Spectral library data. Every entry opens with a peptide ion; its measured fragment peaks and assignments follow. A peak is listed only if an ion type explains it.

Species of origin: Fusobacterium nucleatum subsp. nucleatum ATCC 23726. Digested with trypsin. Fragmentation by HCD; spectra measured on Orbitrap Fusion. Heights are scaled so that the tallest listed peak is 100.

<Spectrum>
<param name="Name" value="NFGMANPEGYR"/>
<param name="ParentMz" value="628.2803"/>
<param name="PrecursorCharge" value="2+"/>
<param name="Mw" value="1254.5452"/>
<moz>120.081 136.076 158.093 175.119 186.088 189.070 227.103 234.124 245.093 262.119 284.124 302.114 319.141 378.178 395.204 524.247 604.275 621.301 718.318 735.344 806.381 937.422 977.420 994.443</moz>
<relInt>44 45 5 21 4 4 6 75 14 51 4 10 38 4 28 6 17 69 12 31 58 21 4 100</relInt>
<annotation>"immonium F" "immonium Y" "y1-17" "y1" "int(AN)" "int(GM)" "int(PE)" "a2" "b2-17" "b2" "int(PEG)" "b3-17" "b3" "y3-17" "y3" "y4" "y5-17" "y5" "y6-17" "y6" "y7" "y8" "y9-17" "y9"</annotation>
</Spectrum>
ID confidence: firm, 99%

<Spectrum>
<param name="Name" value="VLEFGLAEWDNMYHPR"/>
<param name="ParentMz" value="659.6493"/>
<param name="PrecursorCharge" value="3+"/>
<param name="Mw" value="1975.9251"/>
<moz>159.092 175.119 185.165 213.160 242.151 272.173 318.182 334.141 342.203 409.232 447.225 572.296 703.338 817.380 932.408 1118.487 1247.530 1318.567</moz>
<relInt>17 25 100 48 19 74 20 16 11 31 12 32 15 47 49 61 35 38</relInt>
<annotation>"immonium W" "y1" "a2" "b2" "int(GLA)" "y2" "int(FGL)" "int(EFG)" "b3" "y3" "int(LEFG)" "y4" "y5" "y6" "y7" "y8" "y9" "y10"</annotation>
</Spectrum>
ID confidence: firm, 99%